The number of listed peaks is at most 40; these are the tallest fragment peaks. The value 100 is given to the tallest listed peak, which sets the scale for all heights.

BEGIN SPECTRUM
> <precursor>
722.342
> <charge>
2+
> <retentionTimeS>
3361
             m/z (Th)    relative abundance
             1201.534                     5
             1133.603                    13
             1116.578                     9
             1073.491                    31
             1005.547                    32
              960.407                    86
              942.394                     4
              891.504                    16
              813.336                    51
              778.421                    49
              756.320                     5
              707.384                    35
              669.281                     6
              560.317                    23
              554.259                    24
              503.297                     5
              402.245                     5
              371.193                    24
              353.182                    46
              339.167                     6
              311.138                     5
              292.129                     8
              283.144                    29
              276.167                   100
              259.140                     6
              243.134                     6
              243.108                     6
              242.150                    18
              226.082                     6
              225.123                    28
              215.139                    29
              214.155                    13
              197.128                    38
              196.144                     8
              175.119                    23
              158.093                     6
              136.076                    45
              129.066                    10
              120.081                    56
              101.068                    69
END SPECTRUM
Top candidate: ELQIFGSDYDTR
Match confidence: very high, 99%
Matched intensity: 63%; Backbone bonds with an ion: 9 of 11; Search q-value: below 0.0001; Residues whose order the peaks leave open: E1-L2, Y9-D10
Peak labels:
120.08 → immonium F
136.08 → immonium Y
158.09 → y1-NH3
175.12 → y1
214.16 → internal LQ-CO
215.14 → a2
225.12 → b2-H2O
242.15 → internal LQ
243.13 → b2
259.14 → y2-NH3
276.17 → y2
292.13 → internal FGS
353.18 → b3-H2O
371.19 → b3
554.26 → y4
669.28 → y5
756.32 → y6
813.34 → y7
942.39 → y8-H2O
960.41 → y8
1073.49 → y9
Likely also present: FYQNLAFGTGGLR, charge 2, m/z 722.37; its peaks: b2 311.14, y4 402.25, y5 503.30, y6 560.32, y7 707.38, y8 778.42, y9 891.50, y10 1005.55, y11 1133.60

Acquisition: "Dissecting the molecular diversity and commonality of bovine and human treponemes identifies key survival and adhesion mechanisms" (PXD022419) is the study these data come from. The sample: material: cell pellet. Protein cleavage by trypsin. The instrument was Q Exactive.